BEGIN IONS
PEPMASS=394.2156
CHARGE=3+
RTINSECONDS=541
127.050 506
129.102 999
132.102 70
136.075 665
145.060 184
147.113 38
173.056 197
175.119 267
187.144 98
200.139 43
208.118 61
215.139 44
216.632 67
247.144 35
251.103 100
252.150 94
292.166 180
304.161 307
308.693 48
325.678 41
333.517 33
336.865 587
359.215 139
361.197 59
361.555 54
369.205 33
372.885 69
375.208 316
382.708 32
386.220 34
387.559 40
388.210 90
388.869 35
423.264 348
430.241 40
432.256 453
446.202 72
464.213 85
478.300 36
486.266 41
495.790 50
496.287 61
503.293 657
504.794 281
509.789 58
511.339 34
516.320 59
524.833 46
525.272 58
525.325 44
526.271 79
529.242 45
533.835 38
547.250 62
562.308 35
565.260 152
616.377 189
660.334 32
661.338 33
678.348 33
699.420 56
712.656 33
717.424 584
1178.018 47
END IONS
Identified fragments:
y1	175.119
y2	304.161
y3	432.256
y3²⁺	216.632
y4	503.293
y4²⁺	252.150
y5	616.377
y5²⁺	308.693
y6	717.424
y6²⁺	359.215
y7²⁺	423.264
y8²⁺	504.794
y8³⁺	336.865
y9²⁺	562.308
y9³⁺	375.208
b2	173.056
b4	464.213
b5	565.260
b6	678.348
y3-NH3²⁺	208.118
y4-NH3	486.266
y6-H2O	699.420
y8-H2O²⁺	495.790
y8-NH3²⁺	496.287
b4-H2O	446.202
b5-H2O	547.250
b6-H2O	660.334
b8-H2O²⁺	430.241
a2	145.060
prec-H2O³⁺	388.210
internal-TI-CO	187.144
internal-AK	200.139
internal-TI	215.139
internal-YK	292.166
Imm-Y	136.075
Sequence: GDYKTIAKER, firm
Modified residues: none
Mass error: +0.2 ppm
Intensity explained: 70%
Bonds covered: 9 of 9
Taxon: Homo sapiens
Measured neutral mass: 1179.625 Da
Order not fixed by the main ion series: none

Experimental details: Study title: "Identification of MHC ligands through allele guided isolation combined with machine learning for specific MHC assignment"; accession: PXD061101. Organism of origin: Homo sapiens. The peptides were measured without protease digestion. Acquisition details: instrument Q Exactive, fragmentation HCD.